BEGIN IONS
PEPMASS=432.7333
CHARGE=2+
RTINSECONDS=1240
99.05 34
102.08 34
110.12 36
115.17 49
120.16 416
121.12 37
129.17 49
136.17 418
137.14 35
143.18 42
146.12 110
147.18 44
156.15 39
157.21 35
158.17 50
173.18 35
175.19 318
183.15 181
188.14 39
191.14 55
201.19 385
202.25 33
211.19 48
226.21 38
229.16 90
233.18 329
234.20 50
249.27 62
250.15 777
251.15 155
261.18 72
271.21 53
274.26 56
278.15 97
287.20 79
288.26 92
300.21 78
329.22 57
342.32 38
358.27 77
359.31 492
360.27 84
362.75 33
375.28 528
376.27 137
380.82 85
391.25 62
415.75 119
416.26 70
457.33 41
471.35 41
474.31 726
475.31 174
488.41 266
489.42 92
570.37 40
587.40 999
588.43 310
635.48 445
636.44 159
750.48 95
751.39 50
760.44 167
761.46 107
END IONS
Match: NYLDAIR (99%)
Modifications: none; Calculated monoisotopic mass: 863.4501 Da; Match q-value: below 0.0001; Protein match: aspartate-semialdehyde dehydrogenase (Nmar_1586, A9A604); Neutral mass: 863.452 Da; Stretches of unproven order: none
Fragment annotation: 136.17 (immonium Y), 158.17 (y1-NH3), 175.19 (y1), 250.15 (a2), 261.18 (b2-NH3), 271.21 (y2-NH3), 278.15 (b2), 288.26 (y2), 342.32 (y3-NH3), 359.31 (y3), 360.27 (y3 iso1), 391.25 (b3), 457.33 (y4-NH3), 474.31 (y4), 475.31 (y4 iso1), 570.37 (y5-NH3), 587.40 (y5), 588.43 (y5 iso1), 750.48 (y6), 751.39 (y6 iso1)

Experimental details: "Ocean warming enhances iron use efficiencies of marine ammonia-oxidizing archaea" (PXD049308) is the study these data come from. Sample source (organism): Nitrosopumilus maritimus SCM1. The sample: strain: SCM1; material: whole cells; medium: trace metal clean medium with 1 mM ammonia. The proteins underwent trypsin digestion. The mass spectrometer was Orbitrap Fusion. MS2 resolution: low (0.5 m/z tolerance).